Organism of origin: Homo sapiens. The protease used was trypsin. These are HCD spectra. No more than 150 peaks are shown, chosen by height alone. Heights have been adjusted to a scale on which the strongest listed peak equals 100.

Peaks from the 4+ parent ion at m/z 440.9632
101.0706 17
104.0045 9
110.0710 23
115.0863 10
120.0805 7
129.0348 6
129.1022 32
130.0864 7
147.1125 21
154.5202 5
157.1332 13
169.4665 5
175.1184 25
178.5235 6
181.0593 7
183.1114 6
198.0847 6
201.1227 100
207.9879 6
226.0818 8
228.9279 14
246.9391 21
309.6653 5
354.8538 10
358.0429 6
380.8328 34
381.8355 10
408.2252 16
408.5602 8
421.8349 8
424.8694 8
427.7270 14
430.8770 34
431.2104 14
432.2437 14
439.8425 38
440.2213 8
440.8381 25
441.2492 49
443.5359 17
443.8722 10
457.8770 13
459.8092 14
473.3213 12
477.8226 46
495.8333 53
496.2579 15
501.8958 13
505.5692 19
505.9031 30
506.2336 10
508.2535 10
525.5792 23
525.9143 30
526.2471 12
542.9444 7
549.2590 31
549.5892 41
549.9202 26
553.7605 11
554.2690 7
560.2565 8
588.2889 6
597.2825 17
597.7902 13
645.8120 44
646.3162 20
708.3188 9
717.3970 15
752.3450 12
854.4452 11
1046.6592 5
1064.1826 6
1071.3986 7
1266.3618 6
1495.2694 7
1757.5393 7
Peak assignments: 175.1184 is y1+ +R, 473.3213 is y4+ +GIK, 717.3970 is y6+ +ED, 854.4452 is y7+ +H, 427.7270 is y7++, 496.2579 is y8++ +H, 553.7605 is y9++ +D, 597.2825 is y10++ +S, 645.8120 is y11++ +P, 430.8770 is y11+++, 588.2889 is y10-H2O++, 201.1227 is a2+, 101.0706 is imm(Q), 110.0710 is imm(H), 431.2104 is y11+++ M+1, 646.3162 is y11++ M+1
Candidate: DLQNPSDHHEDGIKR [very strong, 99%]
Modified residues: none | Chemical formula: C72H113N25O27 | Error: -0.0 ppm | Intensity explained: 29% | Bond coverage: 8 of 14 | Source protein: Very large A-kinase anchor protein (CRYBG3, Q68DQ2) | Protein's organism: Homo sapiens | Observed mass: 1759.824 Da